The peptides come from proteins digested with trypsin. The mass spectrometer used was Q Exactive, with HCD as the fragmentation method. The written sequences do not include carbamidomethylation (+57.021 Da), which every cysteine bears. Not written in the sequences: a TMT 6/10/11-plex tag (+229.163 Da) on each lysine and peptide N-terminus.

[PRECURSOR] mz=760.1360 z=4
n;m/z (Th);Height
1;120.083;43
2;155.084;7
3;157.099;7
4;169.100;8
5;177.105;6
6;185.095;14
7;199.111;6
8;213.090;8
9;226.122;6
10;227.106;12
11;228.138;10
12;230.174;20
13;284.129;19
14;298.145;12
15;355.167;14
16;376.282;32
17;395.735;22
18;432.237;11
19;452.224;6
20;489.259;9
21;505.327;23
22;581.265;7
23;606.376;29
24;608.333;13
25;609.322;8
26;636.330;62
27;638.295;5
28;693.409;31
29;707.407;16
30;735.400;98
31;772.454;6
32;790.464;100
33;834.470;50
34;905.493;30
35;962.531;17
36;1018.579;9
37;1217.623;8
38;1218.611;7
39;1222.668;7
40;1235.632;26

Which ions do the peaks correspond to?
* 376.282 = y(1)+
* 505.327 = y(2)+
* 606.376 = y(3)+
* 693.409 = y(4)+
* 790.464 = y(5)+
* 395.735 = y(5)++
* 905.493 = y(6)+
* 1018.579 = y(7)+
* 1222.668 = y(9)+
* 432.237 = b(2)+
* 489.259 = b(3)+
* 636.330 = b(4)+
* 735.400 = b(5)+
* 834.470 = b(6)+
* 962.531 = b(7)+
* 1235.632 = b(10)+
* 772.454 = y(5)-H2O+
* 1217.623 = b(10)-H2O+
* 1218.611 = b(10)-NH3+
* 608.333 = a(4)+
* 707.407 = a(5)+
* 155.084 = internal-GP
* 157.099 = internal-PS-CO
* 169.100 = internal-PA
* 185.095 = internal-PS
* 199.111 = internal-PE-CO
* 213.090 = internal-DP
* 226.122 = internal-GPA
* 227.106 = internal-PE
* 228.138 = internal-VQ
* 284.129 = internal-PEG
* 298.145 = internal-PAE
* 355.167 = internal-EGPA
* 452.224 = internal-PEGPA
* 581.265 = internal-PEGPAE
* 120.083 = Imm-F
* 230.174 = intact tag

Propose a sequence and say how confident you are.
1. SDGFVVQTGDPEGPAEGFIDPSTEK	0.99